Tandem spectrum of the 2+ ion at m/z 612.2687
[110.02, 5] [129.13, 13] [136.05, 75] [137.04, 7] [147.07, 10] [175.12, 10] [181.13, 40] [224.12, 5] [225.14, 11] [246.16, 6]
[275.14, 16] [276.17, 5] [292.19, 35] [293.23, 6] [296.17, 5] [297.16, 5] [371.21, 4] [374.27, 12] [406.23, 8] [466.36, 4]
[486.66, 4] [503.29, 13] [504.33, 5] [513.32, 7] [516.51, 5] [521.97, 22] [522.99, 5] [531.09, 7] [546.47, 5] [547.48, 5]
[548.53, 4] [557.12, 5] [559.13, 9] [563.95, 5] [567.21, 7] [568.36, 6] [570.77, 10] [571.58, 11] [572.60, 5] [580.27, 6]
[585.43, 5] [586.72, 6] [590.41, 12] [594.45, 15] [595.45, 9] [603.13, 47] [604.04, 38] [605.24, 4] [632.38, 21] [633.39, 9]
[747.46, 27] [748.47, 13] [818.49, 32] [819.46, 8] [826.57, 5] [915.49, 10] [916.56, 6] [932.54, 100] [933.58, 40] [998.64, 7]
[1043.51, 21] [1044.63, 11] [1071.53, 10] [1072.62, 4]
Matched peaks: y1 175.12, y2 246.16, y4 374.27, y5 503.29, y6 632.38, y7 747.46, y8 818.49, y9 932.54, b2 292.19, b3 406.23, y9-NH3 915.49, y10-NH3 1043.51, y10-H2O 2+ 521.97, b2-NH3 275.14, precursor-H2O 2+ 603.13, y5 isotope 504.33, y6 isotope 633.39, y7 isotope 748.47, y8 isotope 819.46, y9-NH3 isotope 916.56, y9 isotope 933.58, y10-NH3 isotope 1044.63
Candidate: YQNADEEGAAR, 0.99
Modifications: none | Elemental formula: C49H74N16O21 | Calculated mass: 1222.5214 Da | Precursor error: +1.1 ppm | Share of listed intensity explained: 53% | Bonds covered: 8 of 10 | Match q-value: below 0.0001 | Protein: DnaJ domain-containing protein (TGME49_315690, A0A125YK84) | Observed mass: 1222.523 Da

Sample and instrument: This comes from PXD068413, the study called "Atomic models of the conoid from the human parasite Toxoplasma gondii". The sample comes from Toxoplasma gondii. Proteins were proteolysed with trypsin. Data acquired on Orbitrap Eclipse. Expect fragment mass errors of up to 0.5 m/z.